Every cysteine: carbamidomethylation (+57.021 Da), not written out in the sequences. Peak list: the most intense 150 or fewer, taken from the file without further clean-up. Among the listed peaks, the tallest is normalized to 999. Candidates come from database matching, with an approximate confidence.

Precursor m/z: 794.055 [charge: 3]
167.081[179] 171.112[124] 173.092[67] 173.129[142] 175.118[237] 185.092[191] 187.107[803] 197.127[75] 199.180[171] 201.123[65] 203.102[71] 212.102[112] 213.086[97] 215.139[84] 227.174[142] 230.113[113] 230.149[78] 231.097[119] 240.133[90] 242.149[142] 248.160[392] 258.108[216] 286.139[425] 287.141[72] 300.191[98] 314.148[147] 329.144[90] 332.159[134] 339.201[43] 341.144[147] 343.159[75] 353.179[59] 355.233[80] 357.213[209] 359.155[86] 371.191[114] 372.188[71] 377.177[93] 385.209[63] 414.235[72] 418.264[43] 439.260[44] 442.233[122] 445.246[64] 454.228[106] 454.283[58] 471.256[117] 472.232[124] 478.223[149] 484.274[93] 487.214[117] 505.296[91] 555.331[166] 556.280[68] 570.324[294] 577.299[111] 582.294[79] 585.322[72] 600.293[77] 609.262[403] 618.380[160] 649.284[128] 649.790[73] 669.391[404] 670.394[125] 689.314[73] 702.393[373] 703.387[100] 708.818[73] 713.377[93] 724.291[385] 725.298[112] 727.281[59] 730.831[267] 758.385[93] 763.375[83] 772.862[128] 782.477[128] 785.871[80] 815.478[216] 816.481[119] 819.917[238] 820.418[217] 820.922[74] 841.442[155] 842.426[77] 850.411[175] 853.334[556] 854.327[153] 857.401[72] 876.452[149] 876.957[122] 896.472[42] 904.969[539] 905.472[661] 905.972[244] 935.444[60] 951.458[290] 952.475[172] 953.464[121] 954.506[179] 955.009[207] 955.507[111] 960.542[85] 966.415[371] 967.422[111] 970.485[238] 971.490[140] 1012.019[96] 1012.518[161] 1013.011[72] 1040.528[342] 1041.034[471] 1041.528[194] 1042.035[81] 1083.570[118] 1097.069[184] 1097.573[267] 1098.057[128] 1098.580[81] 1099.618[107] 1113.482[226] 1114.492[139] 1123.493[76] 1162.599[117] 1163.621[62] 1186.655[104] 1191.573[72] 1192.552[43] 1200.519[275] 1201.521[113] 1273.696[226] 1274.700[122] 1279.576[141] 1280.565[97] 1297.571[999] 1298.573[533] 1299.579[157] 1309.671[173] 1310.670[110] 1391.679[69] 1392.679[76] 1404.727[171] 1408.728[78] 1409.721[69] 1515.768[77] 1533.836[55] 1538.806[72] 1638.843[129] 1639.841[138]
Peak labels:
175.12 y1
199.18 a2
227.17 b2
314.15 internal PSF-H2O
332.16 internal PSF
341.14 internal QET-H2O
353.18 internal LQE-H2O
355.23 b3
359.16 internal QET
371.19 internal LQE
377.18 y3
445.25 internal IPSF
478.22 y4
484.27 b4
487.21 internal QETQ
585.32 b5
609.26 y5
649.28 y11++
649.79 y11++ isotope
689.31 internal PSFLED
713.38 b6
724.29 y6
725.30 y6 isotope
841.44 b7
853.33 y7
952.48 b8-H2O
953.46 b8-NH3
966.42 y8
967.42 y8 isotope
970.49 b8
971.49 b8 isotope
1083.57 b9
1113.48 y9
1114.49 y9 isotope
1162.60 b10-H2O
1200.52 y10
1201.52 y10 isotope
1297.57 y11
1298.57 y11 isotope
1299.58 y11 2nd isotope
1638.84 b14-H2O
1639.84 b14-H2O isotope
ID: LLQETQQEIPSFLEDMTSDR - probable
Modifications: none
Molecular formula: C101H162N26O38S
Monoisotopic mass: 2379.1264 Da
Intensity explained: 33%
Backbone bonds with an ion: 17 of 19
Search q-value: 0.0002
Neutral mass: 2379.143 Da

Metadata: Species in the dataset: Aedes aegypti and Dengue virus. Enzyme: trypsin.